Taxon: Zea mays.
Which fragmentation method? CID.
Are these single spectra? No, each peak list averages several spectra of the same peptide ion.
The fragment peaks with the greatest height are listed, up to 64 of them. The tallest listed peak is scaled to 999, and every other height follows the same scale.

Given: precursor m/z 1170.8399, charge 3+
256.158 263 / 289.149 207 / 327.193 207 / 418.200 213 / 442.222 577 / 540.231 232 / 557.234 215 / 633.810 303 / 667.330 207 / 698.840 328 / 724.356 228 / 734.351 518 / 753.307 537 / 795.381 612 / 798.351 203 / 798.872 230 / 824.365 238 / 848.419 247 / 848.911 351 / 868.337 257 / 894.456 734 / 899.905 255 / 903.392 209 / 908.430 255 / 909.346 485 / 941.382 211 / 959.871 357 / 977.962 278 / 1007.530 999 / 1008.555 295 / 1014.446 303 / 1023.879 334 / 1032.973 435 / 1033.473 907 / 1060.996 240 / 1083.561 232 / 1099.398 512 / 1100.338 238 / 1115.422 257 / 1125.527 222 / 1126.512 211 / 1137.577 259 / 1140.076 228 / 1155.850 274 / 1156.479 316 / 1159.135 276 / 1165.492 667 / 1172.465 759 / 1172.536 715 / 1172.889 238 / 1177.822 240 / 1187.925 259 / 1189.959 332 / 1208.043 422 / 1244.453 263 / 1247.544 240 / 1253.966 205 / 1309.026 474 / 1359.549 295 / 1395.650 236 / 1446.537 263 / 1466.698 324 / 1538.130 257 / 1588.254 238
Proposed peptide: AAIADPQGAVLEEEAEVDQQGQYDDDDGYEGGR
Confidence in the match: 90%
Modified residues: none
Elemental formula: C145H216N40O62
Monoisotopic mass: 3509.4979 Da
Intensity explained: 31%
Order not fixed by the main ion series: A1-I3, P6-Q7, E13-V17, D18-Q20, G21-D25, D27-Y29, G31-R33
Annotated peaks:
1007.530: b11
894.456: b10
795.381: b9
442.222: b5
753.307: y7
909.346: y16^2
1309.026: y23^2
256.158: b3
1244.453: y11-NH3
1446.537: y13
1187.925: y21^2
868.337: y8
724.356: b8
418.200: y4
289.149: y3
327.193: b4
667.330: b7